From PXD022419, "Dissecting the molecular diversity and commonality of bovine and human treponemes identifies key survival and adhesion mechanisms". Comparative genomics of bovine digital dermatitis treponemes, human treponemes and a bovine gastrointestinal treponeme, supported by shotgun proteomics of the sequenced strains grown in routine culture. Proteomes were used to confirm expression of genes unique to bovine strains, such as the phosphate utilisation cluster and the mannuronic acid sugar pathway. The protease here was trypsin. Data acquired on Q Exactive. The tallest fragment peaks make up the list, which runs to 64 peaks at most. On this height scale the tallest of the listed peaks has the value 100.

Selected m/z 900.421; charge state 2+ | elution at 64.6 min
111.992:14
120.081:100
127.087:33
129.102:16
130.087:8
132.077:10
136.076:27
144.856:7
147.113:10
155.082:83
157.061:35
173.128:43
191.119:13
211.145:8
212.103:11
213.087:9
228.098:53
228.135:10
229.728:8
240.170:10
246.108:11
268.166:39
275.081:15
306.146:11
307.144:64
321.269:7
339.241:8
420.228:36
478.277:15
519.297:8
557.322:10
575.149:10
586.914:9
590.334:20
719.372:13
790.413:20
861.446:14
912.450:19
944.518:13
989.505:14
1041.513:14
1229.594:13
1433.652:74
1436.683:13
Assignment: SSAFGTMEQAAEAVLC[Carbamidomethyl]K
Confidence: 0.99
Competing matches: nothing close
Modified residues: carbamidomethylation on C16; Chemical formula: C75H122N20O27S2; Monoisotopic mass: 1798.8230 Da; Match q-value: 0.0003; Observed mass: 1798.827 Da; Order taken from the database: S1-A3, F4-E8
What each peak is:
m/z 120.081: imm F
m/z 129.102: y1-H2O
m/z 130.087: y1-NH3
m/z 147.113: y1
m/z 157.061: b2-H2O
m/z 228.098: b3-H2O
m/z 246.108: b3
m/z 306.146: int. SAF
m/z 307.144: y2
m/z 420.228: y3
m/z 519.297: y4
m/z 590.334: y5
m/z 719.372: y6
m/z 790.413: y7
m/z 861.446: y8
m/z 989.505: y9